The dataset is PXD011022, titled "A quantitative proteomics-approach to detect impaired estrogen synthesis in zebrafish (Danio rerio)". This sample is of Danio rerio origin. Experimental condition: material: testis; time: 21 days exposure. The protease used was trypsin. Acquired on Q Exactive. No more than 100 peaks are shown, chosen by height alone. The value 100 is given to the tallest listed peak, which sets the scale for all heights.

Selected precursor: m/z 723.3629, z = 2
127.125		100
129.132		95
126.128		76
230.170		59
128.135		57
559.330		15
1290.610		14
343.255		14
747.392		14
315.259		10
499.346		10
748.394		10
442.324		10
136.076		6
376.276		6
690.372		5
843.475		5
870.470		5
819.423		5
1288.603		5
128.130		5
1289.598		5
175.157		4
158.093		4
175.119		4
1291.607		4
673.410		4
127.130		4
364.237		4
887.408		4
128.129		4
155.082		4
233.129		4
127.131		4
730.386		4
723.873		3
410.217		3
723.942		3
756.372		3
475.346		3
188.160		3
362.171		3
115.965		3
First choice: [TMT6plex]-LSEMGPYTYR
Estimated confidence: 99%
Modifications: a TMT 6/10/11-plex tag on the N-terminus
Elemental formula: C62[13C]4H101N14[15N]O19S
Precursor mass error: -7.7 ppm
Matched intensity: 82%
Bond coverage: 5 of 9
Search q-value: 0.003
Protein's organism: Danio rerio
Observed mass: 1444.711 Da
Assignments: 127.125 tag reporter, 129.132 tag reporter, 126.128 tag reporter, 230.170 tag ion, 128.135 tag reporter, 559.330 b3, 343.255 b1, 747.392 b5, 315.259 a1, 748.394 b5 isotope, 136.076 imm Y, 690.372 b4, 128.130 tag reporter, 158.093 y1-NH3, 175.119 y1, 127.130 tag reporter, 887.408 y7, 128.129 tag reporter, 127.131 tag reporter, 756.372 y6, 362.171 int. PYT